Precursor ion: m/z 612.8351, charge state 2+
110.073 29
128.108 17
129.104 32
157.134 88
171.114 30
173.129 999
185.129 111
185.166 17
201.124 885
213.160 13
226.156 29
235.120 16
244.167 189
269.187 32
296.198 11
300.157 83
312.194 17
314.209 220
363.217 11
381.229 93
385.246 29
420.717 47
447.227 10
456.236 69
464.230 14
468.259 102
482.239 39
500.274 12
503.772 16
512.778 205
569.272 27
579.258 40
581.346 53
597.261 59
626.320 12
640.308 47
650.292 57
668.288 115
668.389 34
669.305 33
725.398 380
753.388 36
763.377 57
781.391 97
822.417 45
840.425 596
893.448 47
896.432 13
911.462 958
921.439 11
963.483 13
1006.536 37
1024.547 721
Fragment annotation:
* 110.073 = immonium H
* 129.104 = y1-H2O
* 157.134 = internal IA-CO
* 173.129 = a2
* 185.129 = internal IA
* 185.166 = internal VI-CO
* 201.124 = b2
* 213.160 = internal VI
* 226.156 = y2-H2O
* 235.120 = internal HP
* 244.167 = y2
* 296.198 = b3-H2O
* 300.157 = internal IAD
* 314.209 = b3
* 363.217 = y3-H2O
* 381.229 = y3
* 385.246 = b4
* 420.717 = y8^2
* 447.227 = y9-H2O^2
* 456.236 = y9^2
* 468.259 = y4
* 500.274 = b5
* 503.772 = y10-H2O^2
* 512.778 = y10^2
* 581.346 = y5
* 626.320 = b7-H2O
* 725.398 = y7
* 822.417 = y8-H2O
* 840.425 = y8
* 893.448 = y9-H2O
* 911.462 = y9
* 1006.536 = y10-H2O
* 1024.547 = y10
ID: TVIADGSLSHPK
Conf.: 99%
Modifications: none
Elemental formula: C53H89N15O18
Calculated monoisotopic mass: 1223.6510 Da
Matched intensity: 89%
Backbone bonds with an ion: 8 of 11
Order not shown by the fragments: T1-V2, G6-S7, P11-K12

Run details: The analysed material came from Homo sapiens. Spectra were acquired by HCD fragmentation.